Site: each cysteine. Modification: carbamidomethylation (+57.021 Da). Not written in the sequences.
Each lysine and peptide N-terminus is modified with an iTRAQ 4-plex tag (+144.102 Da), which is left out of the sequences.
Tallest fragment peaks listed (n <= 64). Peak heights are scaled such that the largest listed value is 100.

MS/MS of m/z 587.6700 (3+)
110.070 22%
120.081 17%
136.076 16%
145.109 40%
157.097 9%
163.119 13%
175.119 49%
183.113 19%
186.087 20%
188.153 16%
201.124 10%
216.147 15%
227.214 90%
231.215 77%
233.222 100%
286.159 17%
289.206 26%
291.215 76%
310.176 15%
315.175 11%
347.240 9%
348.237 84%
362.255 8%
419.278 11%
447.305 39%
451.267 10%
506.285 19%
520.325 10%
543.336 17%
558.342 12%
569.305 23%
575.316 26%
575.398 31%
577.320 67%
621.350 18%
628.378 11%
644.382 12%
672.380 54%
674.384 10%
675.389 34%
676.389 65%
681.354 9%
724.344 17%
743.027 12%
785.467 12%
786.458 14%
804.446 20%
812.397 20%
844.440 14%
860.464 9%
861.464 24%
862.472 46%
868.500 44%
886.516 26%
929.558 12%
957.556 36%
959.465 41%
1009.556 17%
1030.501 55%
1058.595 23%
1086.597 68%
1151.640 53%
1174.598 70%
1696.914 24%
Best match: RIEEITAEVEVGK
Confidence: near certain, 99%
Mods: only the fixed ones | Formula: C71[13C]6H133N19[15N]2O25 | Mass error: -2.4 ppm | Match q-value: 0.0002 | Source protein: Polyribonucleotide nucleotidyltransferase (pnp, Q5F9Q7) | Protein's organism: Neisseria gonorrhoeae | Neutral mass: 1759.988 Da
Peak annotations: 348.24 = y2, 291.22 = y1, 1086.60 = b8, 672.38 = b4, 868.50 = b6-H2O, 145.11 = intact tag, 447.31 = y3, 957.56 = b7, 886.52 = b6, 1058.60 = a8, 804.45 = y6, 543.34 = b3, 786.46 = y6-H2O, 558.34 = y4-H2O, 785.47 = b5, 929.56 = a7, 644.38 = a4

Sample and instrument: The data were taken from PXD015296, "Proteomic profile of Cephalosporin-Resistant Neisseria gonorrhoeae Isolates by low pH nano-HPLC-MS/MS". The origin of the sample is Neisseria gonorrhoeae. Conditions of this sample: material: cells; medium: GC agar; time: 20 h growth; extract: whole-cell lysate, tryptic peptides; itraq channels: reference strain ATCC 49226 (114) and three cephalosporin-resistant clinical isolates (115, 116, 117). The proteins underwent trypsin digestion. MS/MS acquired on Q Exactive.